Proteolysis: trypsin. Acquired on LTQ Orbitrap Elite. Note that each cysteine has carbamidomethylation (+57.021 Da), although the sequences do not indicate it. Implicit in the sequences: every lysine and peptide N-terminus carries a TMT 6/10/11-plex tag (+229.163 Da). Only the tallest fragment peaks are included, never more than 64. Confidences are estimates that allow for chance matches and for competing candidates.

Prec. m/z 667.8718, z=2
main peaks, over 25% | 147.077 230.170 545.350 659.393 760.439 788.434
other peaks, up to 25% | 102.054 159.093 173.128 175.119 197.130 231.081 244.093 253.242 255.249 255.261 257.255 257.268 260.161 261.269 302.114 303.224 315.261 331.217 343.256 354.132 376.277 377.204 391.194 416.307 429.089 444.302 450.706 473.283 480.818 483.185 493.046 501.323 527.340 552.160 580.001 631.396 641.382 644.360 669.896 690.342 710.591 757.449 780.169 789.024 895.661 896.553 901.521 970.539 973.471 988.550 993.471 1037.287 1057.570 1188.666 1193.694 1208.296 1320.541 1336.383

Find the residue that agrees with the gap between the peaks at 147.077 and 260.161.
A gap of 113.084 fits leucine or isoleucine (L/I), residue mass 113.084.

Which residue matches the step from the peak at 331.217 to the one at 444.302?
Observed difference: 113.085. Matching residue: leucine or isoleucine (L/I). Residue mass: 113.084.

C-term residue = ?
Glutamine, written Q.

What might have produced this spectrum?
TLTNEISSLQ 99%

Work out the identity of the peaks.
788.434: b5 | 659.393: b4 | 760.439: a5 | 147.077: y1 | 230.170: whole tag | 545.350: b3 | 444.302: b2 | 331.217: b1 | 102.054: E immonium | 527.340: b3-H2O | 260.161: y2 | 1057.570: b8-H2O | 641.382: b4-H2O | 988.550: b7 | 901.521: b6 | 970.539: b7-H2O | 631.396: a4 | 244.093: int NE | 1188.666: b9 | 303.224: a1 | 416.307: a2

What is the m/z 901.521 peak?
The identity of the m/z 901.521 peak is b6: the first 6 residues (TLTNEI), charge 1+.